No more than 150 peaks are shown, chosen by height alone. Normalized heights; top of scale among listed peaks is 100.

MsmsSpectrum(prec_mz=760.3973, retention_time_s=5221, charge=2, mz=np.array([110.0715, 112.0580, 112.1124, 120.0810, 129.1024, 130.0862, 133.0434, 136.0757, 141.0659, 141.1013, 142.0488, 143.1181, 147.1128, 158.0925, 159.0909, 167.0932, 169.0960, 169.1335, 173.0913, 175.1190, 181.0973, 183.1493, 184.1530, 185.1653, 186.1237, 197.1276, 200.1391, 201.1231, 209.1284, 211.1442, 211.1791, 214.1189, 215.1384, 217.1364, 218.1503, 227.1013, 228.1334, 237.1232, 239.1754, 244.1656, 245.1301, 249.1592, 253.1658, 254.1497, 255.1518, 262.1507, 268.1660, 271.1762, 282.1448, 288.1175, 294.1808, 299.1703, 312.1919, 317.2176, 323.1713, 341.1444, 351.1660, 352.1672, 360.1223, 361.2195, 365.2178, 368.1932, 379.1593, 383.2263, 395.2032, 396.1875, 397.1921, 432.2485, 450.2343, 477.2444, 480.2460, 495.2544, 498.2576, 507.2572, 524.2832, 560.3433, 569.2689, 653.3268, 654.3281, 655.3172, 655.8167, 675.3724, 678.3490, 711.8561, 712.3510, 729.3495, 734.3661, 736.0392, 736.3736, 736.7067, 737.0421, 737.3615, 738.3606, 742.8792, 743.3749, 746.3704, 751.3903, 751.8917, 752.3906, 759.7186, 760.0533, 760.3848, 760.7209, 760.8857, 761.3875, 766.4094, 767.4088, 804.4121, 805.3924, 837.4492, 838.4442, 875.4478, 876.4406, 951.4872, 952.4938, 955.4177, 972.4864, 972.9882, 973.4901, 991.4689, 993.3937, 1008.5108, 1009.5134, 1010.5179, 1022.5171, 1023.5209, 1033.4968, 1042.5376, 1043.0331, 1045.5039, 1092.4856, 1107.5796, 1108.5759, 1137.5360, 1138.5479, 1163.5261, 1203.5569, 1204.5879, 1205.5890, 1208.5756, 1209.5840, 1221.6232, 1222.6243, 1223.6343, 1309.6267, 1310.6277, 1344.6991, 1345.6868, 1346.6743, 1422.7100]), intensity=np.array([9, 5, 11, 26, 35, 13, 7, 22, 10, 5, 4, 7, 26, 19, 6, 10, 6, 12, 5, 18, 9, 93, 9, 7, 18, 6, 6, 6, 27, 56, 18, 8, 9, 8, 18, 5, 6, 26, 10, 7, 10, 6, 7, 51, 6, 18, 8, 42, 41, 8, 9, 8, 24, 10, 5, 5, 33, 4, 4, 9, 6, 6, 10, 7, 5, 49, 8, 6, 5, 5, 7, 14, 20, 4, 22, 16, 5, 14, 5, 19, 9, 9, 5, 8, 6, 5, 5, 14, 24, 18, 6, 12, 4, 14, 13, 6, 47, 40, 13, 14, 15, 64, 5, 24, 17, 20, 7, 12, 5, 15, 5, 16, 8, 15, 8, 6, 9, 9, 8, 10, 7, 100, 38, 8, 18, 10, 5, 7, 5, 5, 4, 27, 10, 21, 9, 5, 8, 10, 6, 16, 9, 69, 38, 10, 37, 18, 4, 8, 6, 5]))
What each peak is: {"175.1190": "y1", "262.1507": "y2", "361.2195": "y3", "524.2832": "y4", "653.3268": "y5", "766.4094": "y6", "837.4492": "y7", "951.4872": "y8", "1008.5108": "y9", "1107.5796": "y10", "1221.6232": "y11", "299.1703": "b2", "1345.6868": "b12", "507.2572": "y4-NH3", "1204.5879": "y11-NH3", "282.1448": "b2-NH3", "395.2032": "b3-H2O", "396.1875": "b3-NH3", "495.2544": "b4-NH3", "736.3736": "b7-H2O", "737.3615": "b7-NH3", "158.0925": "a1", "271.1762": "a2", "751.3903": "p-H2O++", "136.0757": "Y immonium", "397.1921": "b3-NH3 iso1", "654.3281": "y5 iso1", "738.3606": "b7-NH3 iso1", "751.8917": "p-H2O++ iso1", "752.3906": "p-H2O++ iso2", "767.4088": "y6 iso1", "952.4938": "y8 iso1", "1009.5134": "y9 iso1", "1010.5179": "y9 iso2", "1108.5759": "y10 iso1", "1205.5890": "y11-NH3 iso1", "1222.6243": "y11 iso1", "1223.6343": "y11 iso2"}
Putative IDs:
  [Carbamidomethyl]-QINVGNALEYVSR (0.35)

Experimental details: The sample analysed here came from Homo sapiens. Sample details: strain: LN308 glioblastoma cell line; material: conditioned medium (secretome); medium: serum-free DMEM; extract: ethanol-precipitated proteins, tryptic digest. Peptides were generated by digestion with trypsin. The mass spectrometer used was Q Exactive, with HCD as the fragmentation method.